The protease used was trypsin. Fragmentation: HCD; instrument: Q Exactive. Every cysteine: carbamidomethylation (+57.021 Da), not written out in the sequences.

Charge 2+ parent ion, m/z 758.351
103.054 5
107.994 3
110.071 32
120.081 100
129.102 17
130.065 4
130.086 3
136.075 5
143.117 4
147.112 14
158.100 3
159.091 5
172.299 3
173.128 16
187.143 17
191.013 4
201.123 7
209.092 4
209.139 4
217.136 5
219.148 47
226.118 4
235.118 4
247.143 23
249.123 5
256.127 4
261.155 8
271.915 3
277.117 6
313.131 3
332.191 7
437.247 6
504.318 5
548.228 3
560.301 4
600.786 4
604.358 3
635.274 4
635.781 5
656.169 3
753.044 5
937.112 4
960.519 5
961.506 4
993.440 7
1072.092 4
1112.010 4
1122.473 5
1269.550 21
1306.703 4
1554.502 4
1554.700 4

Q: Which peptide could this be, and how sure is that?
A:
1. FVFECSWEVANK: near certain

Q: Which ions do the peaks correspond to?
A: 147.112 = y1, 261.155 = y2, 332.191 = y3, 560.301 = y5, 993.440 = y8, 1122.473 = y9, 1269.550 = y10, 635.274 = y10(2+), 247.143 = b2, 129.102 = y1-18, 130.086 = y1-17, 219.148 = a2, 249.123 = internal FE-28, 277.117 = internal FE, 120.081 = imm. F, 159.091 = imm. W, 635.781 = y10(2+) isotope